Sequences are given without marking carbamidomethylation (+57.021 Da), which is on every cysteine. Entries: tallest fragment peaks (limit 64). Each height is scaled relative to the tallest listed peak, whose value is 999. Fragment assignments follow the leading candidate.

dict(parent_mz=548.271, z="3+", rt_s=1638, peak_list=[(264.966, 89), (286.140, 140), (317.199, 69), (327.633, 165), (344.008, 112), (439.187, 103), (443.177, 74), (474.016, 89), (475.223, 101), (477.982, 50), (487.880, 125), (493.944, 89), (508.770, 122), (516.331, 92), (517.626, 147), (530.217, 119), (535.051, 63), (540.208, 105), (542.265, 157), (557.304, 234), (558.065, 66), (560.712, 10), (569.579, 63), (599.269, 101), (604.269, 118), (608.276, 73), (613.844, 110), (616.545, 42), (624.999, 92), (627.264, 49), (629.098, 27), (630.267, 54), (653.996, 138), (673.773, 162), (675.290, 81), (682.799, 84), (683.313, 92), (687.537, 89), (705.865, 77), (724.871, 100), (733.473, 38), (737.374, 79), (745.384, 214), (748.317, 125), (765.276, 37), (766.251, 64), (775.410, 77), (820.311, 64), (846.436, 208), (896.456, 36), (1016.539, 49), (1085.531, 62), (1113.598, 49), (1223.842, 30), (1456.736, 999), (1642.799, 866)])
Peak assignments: 508.770 y9 2+; 530.217 b5; 542.265 precursor-H2O 3+; 557.304 y10 2+; 599.269 a6; 613.844 y11 2+; 627.264 b6; 745.384 y6; 846.436 y7; 1016.539 y9; 1113.598 y10; 1456.736 y13; 1642.799 precursor
Call: GEN[Deamidated]DLPGLTDTEKPR
Est. probability: 0.70

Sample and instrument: Organism(s): Arabidopsis thaliana. Experimental condition: material: flower buds; genotype: pPCNA1-PCNA1-TagRFP expressing; treatment: pull-down with RFP-Trap; extract: formaldehyde cross-linked RFP-Trap immunoprecipitate. Enzyme: trypsin. Instrument used: timsTOF Pro 2.